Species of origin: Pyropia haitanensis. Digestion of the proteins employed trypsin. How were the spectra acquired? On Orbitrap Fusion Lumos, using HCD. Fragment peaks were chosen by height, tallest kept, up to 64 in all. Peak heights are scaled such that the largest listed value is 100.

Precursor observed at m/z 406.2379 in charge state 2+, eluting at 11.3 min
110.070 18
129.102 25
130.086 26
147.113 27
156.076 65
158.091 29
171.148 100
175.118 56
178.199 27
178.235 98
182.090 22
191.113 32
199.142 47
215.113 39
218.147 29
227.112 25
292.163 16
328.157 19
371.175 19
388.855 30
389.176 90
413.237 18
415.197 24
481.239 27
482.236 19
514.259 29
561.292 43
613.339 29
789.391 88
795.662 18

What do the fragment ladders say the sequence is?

For precursor m/z 406.2379 and charge 2+: neutral mass 810.461 Da.

y series read C-terminus first; origin at water plus a proton (19.018):
y1 156.076: +137.058 = H
y2 227.112: +71.036 = A
y3 328.157: +101.045 = T
y4 415.197: +87.040 = S
y5 514.259: +99.062 = V
y6 613.339: +99.080 = V
The whole peptide (MH+) lies 198.13 above the last y ion, matching perhaps V + V

So far the sequence reads <198.13>VVSTAH, with masses in place of the unread parts.

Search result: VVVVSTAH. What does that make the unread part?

Gap 198.13 -> VV (198.137)
Total: 810.460 Da calculated, 810.461 Da from the precursor.

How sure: 99%
Peaks accounted for: 110.070 immonium H | 156.076 y1 | 171.148 a2 | 199.142 b2 | 227.112 y2 | 328.157 y3 | 415.197 y4 | 514.259 y5 | 613.339 y6